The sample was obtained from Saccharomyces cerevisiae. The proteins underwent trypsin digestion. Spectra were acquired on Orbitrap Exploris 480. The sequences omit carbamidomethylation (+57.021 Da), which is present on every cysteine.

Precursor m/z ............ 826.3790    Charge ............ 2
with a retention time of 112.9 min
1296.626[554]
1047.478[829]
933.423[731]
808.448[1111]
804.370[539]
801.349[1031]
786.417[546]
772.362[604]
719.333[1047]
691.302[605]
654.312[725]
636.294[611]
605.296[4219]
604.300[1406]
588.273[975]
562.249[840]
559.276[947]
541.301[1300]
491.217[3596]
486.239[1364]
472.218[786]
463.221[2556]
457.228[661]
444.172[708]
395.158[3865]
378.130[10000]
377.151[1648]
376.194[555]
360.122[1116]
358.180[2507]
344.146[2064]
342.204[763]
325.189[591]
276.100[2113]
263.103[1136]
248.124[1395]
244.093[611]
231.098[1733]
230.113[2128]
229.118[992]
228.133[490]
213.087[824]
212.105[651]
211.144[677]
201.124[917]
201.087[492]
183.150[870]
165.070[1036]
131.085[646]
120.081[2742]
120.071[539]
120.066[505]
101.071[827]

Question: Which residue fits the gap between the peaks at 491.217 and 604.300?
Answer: The gap amounts to 113.083; the matching residue is leucine or isoleucine (L/I) at residue mass 113.084.

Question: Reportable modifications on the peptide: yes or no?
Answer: Yes, the peptide carries oxidation on M12.

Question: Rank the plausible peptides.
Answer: FDDLIAEENPIM(ox)QT (99%)

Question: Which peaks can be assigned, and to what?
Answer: 378.130 (b3), 605.296 (y5), 395.158 (y3), 491.217 (b4), 120.081 (imm(F)), 463.221 (a4), 358.180 (internal-PIM(ox)), 230.113 (y2-H2O), 276.100 (internal-M(ox)Q), 344.146 (internal-DDL), 231.098 (y2-NH3), 377.151 (y3-H2O), 604.300 (b5), 248.124 (y2), 486.239 (internal-PIM(ox)Q), 541.301 (y5-CH4SO), 263.103 (b2), 360.122 (b3-H2O), 719.333 (y6), 229.118 (internal-DL), 588.273 (y5-NH3), 201.124 (internal-DL-CO), 183.150 (internal-PI-CO), 1047.478 (b9), 101.071 (imm(Q)), 342.204 (internal-DLI), 933.423 (b8), 444.172 (internal-AEEN), 211.144 (internal-PI), 457.228 (internal-DDLI), 212.105 (internal-NP), 244.093 (internal-EN), 325.189 (internal-NPI), 804.370 (b7), 120.066 (y1), 201.087 (internal-AE)